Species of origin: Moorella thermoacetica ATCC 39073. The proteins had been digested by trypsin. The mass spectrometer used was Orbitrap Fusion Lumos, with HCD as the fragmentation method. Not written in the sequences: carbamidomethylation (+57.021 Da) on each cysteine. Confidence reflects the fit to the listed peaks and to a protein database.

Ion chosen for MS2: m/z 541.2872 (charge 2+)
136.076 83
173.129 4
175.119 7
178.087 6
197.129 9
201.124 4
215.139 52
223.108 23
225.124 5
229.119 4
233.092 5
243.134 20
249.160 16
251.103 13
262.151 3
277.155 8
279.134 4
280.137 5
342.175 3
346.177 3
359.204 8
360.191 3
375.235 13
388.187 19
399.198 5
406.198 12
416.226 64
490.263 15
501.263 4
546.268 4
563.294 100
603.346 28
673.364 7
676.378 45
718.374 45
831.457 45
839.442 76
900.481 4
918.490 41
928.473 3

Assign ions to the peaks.
136.08 immonium Y | 175.12 y1 | 215.14 a2 | 225.12 b2-18 | 243.13 b2 | 249.16 int(IY-28) | 262.15 y2 | 277.16 int(IY) | 342.18 y3-17 | 359.20 y3 | 388.19 b3-18 | 399.20 y4-17 | 406.20 b3 | 416.23 y4 | 546.27 y5-17 | 563.29 y5 | 676.38 y6 | 839.44 y7

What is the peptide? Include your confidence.
EIYLFGPSR (confidence 99%)
Probable second peptide in the scan: YSLDLDLSR [z=2] - 251.10 b2 | 375.24 y3 | 490.26 y4 | 603.35 y5 | 718.37 y6 | 831.46 y7 | 918.49 y8